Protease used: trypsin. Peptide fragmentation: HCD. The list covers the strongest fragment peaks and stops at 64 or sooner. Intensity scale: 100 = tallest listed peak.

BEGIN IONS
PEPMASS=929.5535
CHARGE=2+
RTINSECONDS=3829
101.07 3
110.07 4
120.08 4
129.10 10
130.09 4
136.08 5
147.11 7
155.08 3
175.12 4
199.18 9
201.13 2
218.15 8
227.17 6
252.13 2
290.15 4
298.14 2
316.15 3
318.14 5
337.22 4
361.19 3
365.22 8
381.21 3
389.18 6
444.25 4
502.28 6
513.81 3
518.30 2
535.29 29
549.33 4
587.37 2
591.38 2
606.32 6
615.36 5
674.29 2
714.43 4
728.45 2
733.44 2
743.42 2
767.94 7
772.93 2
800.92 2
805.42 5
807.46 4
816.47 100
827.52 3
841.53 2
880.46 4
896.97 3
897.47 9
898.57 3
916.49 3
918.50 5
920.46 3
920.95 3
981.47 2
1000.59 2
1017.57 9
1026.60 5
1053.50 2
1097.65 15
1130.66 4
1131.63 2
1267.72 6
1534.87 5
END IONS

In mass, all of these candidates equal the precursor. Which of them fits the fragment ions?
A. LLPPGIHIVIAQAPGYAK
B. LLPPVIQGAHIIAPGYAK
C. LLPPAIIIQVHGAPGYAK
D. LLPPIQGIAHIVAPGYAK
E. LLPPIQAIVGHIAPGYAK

(A)
Number of matched b and y ions: 17 for A, 11 for B, 9 for C, 9 for D and 9 for E.

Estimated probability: 0.99
Identified fragments:
ion	m/z
H immonium	110.07
y1-NH3	130.09
Y immonium	136.08
y1	147.11
a2	199.18
y2-NH3	201.13
y2	218.15
b2	227.17
int PPG	252.13
int PGY	318.14
int LPPG	365.22
y3	381.21
int APGY	389.18
int PPGIH	502.28
y5	535.29
b6	591.38
y6	606.32
int PPGIHI	615.36
b7	728.45
y15++	767.94
y8	805.42
y16++	816.47
b8	841.53
y9	918.50
y10	1017.57
y11	1130.66
y12	1267.72
y15	1534.87